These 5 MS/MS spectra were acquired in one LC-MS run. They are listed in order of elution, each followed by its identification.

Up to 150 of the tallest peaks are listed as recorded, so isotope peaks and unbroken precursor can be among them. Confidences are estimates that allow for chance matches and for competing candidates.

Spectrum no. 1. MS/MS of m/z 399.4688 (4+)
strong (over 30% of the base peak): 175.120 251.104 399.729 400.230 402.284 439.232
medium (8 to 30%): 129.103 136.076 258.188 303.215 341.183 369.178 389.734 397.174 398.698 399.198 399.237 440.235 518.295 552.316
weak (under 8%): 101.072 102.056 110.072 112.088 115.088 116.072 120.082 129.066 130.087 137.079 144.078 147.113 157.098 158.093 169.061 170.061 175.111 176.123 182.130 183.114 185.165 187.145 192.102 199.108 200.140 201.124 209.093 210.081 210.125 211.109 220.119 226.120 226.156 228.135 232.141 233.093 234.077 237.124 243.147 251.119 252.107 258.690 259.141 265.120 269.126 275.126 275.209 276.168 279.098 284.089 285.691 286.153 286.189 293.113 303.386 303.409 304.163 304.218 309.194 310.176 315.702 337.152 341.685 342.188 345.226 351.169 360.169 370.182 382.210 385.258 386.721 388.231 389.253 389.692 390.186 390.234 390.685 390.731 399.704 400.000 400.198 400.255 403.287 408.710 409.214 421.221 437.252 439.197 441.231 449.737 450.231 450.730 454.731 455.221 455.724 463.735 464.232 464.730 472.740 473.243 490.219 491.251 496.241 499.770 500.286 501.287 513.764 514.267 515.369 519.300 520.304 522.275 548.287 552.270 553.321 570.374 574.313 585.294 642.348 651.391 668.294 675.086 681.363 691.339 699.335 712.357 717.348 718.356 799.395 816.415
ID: QVVQHHSQVIYTR
How sure: very high
Could also be: nothing close
Precursor error: +5.3 ppm | Protein's organism: Drosophila melanogaster
Peak identities: 101.072 -> a1 | 110.072 -> immonium H | 112.088 -> immonium R-NH3 | 136.076 -> immonium Y | 137.079 -> immonium Y 13C | 158.093 -> y1-NH3 | 175.120 -> y1 | 176.123 -> y1 13C | 200.140 -> a2 | 210.125 -> b2-H2O | 211.109 -> b2-NH3 | 220.119 -> y3^2 | 228.135 -> b2 | 259.141 -> y2-NH3 | 276.168 -> y2 | 309.194 -> b3-H2O | 310.176 -> b3-NH3 | 408.710 -> b7^2 | 409.214 -> b7^2 13C | 421.221 -> y3-H2O | 437.252 -> b4-H2O | 439.232 -> y3 | 440.235 -> y3 13C | 463.735 -> b8-H2O^2 | 472.740 -> b8^2 | 473.243 -> b8^2 13C | 490.219 -> int QHHS | 513.764 -> b9-NH3^2 | 514.267 -> b9-NH3^2 13C | 522.275 -> b9^2 | 552.316 -> y4 | 553.321 -> y4 13C | 574.313 -> b5-H2O | 651.391 -> y5 | 712.357 -> b6-NH3 | 799.395 -> b7-NH3 | 816.415 -> b7

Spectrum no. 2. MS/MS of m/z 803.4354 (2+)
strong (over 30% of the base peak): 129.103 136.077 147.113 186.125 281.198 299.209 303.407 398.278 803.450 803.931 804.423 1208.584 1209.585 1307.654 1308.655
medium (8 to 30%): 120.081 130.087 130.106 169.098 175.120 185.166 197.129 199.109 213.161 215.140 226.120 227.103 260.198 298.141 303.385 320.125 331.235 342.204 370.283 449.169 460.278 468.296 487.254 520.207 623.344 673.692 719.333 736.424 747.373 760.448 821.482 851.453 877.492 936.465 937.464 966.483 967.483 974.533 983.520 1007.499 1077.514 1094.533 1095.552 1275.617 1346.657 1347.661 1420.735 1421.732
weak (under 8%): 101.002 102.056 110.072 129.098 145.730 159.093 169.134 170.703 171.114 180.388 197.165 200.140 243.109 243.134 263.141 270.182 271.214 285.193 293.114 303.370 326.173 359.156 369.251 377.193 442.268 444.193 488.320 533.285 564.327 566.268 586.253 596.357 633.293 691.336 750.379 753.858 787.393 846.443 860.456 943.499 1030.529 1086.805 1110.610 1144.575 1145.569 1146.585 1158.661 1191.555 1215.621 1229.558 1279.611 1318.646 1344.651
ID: GKIVNQDDLYEALK
How sure: very high
Could also be: nothing close
Precursor error: +9.5 ppm
Peak identities: 102.056 -> immonium E | 129.103 -> y1-H2O | 130.087 -> y1-NH3 | 130.106 -> y1-H2O 13C | 136.077 -> immonium Y | 147.113 -> y1 | 169.098 -> b2-NH3 | 185.166 -> int IV-CO | 186.125 -> b2 | 213.161 -> int IV | 243.109 -> int NQ | 260.198 -> y2 | 271.214 -> a3 | 281.198 -> b3-H2O | 293.114 -> int YE | 299.209 -> b3 | 331.235 -> y3 | 370.283 -> a4 | 398.278 -> b4 | 442.268 -> y4-H2O | 460.278 -> y4 | 623.344 -> y5 | 736.424 -> y6 | 851.453 -> y7 | 966.483 -> y8 | 967.483 -> y8 13C | 983.520 -> b9 | 1077.514 -> y9-NH3 | 1094.533 -> y9 | 1146.585 -> b10 | 1191.555 -> y10-NH3 | 1208.584 -> y10 | 1209.585 -> y10 13C | 1275.617 -> b11 | 1307.654 -> y11 | 1308.655 -> y11 13C | 1346.657 -> b12 | 1347.661 -> b12 13C | 1420.735 -> y12 | 1421.732 -> y12 13C
Likely interfering peptide: VPEANSAWM(ox)DTVIR [z=2] - 175.120 -> y1 | 197.129 -> b2 | 326.173 -> b3 | 488.320 -> y4 | 750.379 -> y6 | 936.465 -> y7 | 1007.499 -> y8 | 1279.611 -> y11

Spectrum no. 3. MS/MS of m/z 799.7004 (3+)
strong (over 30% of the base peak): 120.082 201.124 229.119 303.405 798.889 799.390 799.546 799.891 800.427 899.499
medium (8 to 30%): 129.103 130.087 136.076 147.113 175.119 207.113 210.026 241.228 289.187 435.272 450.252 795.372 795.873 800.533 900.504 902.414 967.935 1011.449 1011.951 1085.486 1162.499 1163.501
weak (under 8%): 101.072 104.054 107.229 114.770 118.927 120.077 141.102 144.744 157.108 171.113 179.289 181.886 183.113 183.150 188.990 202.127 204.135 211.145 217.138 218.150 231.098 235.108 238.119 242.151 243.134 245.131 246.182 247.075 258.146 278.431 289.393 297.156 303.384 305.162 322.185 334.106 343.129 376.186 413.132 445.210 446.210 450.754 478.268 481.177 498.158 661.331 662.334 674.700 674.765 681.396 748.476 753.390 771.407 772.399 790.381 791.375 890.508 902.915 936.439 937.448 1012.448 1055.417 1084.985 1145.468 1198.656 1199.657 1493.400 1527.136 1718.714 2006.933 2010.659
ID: DIFSMDVTEEESDPREVEAAK
How sure: high
Could also be: nothing close
Precursor error: +4.3 ppm
Peak identities: 104.054 -> immonium M | 120.082 -> immonium F | 129.103 -> y1-H2O | 130.087 -> y1-NH3 | 147.113 -> y1 | 201.124 -> a2 | 202.127 -> a2 13C | 207.113 -> int FS-CO | 218.150 -> y2 | 229.119 -> b2 | 231.098 -> int TE | 235.108 -> int FS | 247.075 -> int MD | 289.187 -> y3 | 334.106 -> int SMD | 376.186 -> b3 | 445.210 -> b4-H2O | 450.252 -> y8^2 | 450.754 -> y8^2 13C | 481.177 -> int FSMD | 795.372 -> y14^2 | 795.873 -> y14^2 13C | 899.499 -> y8 | 900.504 -> y8 13C | 902.414 -> y16^2 | 902.915 -> y16^2 13C | 967.935 -> y17^2 | 1011.449 -> y18^2 | 1011.951 -> y18^2 13C | 1012.448 -> y18^2 13C2 | 1084.985 -> y19^2 | 1085.486 -> y19^2 13C
Likely interfering peptide: RLFEDEEQDLFR [z=2] - 175.119 -> y1 | 322.185 -> y2 | 435.272 -> y3 | 661.331 -> b5 | 936.439 -> y7 | 1162.499 -> b9

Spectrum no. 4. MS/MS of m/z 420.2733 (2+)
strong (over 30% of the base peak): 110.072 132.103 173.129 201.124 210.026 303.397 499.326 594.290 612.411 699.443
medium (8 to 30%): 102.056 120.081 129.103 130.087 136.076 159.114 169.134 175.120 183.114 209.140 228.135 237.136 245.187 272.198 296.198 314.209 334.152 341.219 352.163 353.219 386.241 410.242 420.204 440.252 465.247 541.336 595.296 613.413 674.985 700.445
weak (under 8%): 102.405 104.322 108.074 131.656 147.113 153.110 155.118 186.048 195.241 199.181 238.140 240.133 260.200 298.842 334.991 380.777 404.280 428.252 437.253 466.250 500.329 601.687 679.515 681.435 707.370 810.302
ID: LNIAPAIK
How sure: high
Could also be: nothing close
Precursor error: +5.2 ppm | Protein's organism: Drosophila melanogaster
Peak identities: 129.103 -> y1-H2O | 130.087 -> y1-NH3 | 147.113 -> y1 | 228.135 -> b2 | 260.200 -> y2 | 314.209 -> y3-NH3 | 341.219 -> b3 | 499.326 -> y5 | 500.329 -> y5 13C | 612.411 -> y6 | 613.413 -> y6 13C
Likely interfering peptide: HVDLEIL [z=2] - 132.103 -> y1 | 237.136 -> b2 | 245.187 -> y2 | 352.163 -> b3 | 465.247 -> b4 | 594.290 -> b5 | 707.370 -> b6

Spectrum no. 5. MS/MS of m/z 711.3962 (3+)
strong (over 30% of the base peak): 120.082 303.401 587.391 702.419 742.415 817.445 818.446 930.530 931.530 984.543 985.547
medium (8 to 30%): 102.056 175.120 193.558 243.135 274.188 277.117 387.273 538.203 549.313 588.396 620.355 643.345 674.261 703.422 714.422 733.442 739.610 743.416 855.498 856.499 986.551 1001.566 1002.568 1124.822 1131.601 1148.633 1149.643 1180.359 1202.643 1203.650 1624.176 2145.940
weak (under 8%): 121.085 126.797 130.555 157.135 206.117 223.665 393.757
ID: KTNLDAVIEFAIDDSLLVR
How sure: very high
Could also be: nothing close
Precursor error: +6.7 ppm | Protein's organism: Drosophila melanogaster
Peak identities: 102.056 -> immonium E | 120.082 -> immonium F | 121.085 -> immonium F 13C | 175.120 -> y1 | 243.135 -> int IE | 274.188 -> y2 | 277.117 -> int EF | 387.273 -> y3 | 587.391 -> y5 | 588.396 -> y5 13C | 643.345 -> b6 | 702.419 -> y6 | 703.422 -> y6 13C | 714.422 -> a7 | 742.415 -> b7 | 743.416 -> b7 13C | 817.445 -> y7 | 818.446 -> y7 13C | 855.498 -> b8 | 856.499 -> b8 13C | 930.530 -> y8 | 931.530 -> y8 13C | 984.543 -> b9 | 985.547 -> b9 13C | 986.551 -> b9 13C2 | 1001.566 -> y9 | 1002.568 -> y9 13C | 1131.601 -> b10 | 1148.633 -> y10 | 1149.643 -> y10 13C | 1202.643 -> b11 | 1203.650 -> b11 13C

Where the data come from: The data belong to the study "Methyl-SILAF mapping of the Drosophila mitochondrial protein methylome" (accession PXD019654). The material is from Drosophila melanogaster. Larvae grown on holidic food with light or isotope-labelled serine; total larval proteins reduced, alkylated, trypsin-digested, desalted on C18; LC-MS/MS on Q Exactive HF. Digestion was done with trypsin. Fragmentation mode: HCD.